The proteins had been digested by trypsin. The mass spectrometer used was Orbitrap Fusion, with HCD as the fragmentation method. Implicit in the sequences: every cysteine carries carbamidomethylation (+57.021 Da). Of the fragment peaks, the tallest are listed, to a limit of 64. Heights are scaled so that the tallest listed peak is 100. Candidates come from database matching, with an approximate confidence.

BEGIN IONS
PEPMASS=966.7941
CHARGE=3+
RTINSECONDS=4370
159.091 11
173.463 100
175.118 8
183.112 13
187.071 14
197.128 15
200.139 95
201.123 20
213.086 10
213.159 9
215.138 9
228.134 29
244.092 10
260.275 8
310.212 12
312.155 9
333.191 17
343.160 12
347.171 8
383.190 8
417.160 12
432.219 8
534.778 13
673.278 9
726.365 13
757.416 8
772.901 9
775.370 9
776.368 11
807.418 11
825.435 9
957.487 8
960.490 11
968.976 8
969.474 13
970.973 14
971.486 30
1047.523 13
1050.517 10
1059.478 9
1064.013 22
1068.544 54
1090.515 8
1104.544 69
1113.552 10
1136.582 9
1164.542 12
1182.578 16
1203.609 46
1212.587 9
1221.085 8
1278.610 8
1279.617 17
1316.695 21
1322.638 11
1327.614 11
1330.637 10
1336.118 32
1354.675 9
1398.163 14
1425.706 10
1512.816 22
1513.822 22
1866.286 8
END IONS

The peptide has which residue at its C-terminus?
Lysine (K).

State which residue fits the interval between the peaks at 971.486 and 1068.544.
The gap equals 97.058 and corresponds to proline (P), which has a residue mass of 97.053.

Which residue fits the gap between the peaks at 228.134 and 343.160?
The gap is 115.026, which matches aspartate (D), residue mass 115.027.

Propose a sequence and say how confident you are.
NLDDNTVWWESLDKNPPVNAQEWK
Conf.: firm
Alternative assignments: none

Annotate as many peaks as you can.
- Imm-W, 159.09
- TV-H2O internal, 183.11
- PV internal, 197.13
- a2, 200.14
- TV internal, 201.12
- b2, 228.13
- y2, 333.19
- b3, 343.16
- y9^2, 534.78
- b6, 673.28
- y6, 775.37
- y16^2, 970.97
- y8, 971.49
- y17^2, 1064.01
- y9, 1068.54
- y18-H2O^2, 1104.54
- y18^2, 1113.55
- y10, 1182.58
- y20-NH3^2, 1212.59
- y20^2, 1221.09
- y21^2, 1278.61
- y22-NH3^2, 1327.61
- y22^2, 1336.12
- y12, 1425.71

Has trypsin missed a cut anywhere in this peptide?
Count: 1. Location: after K14.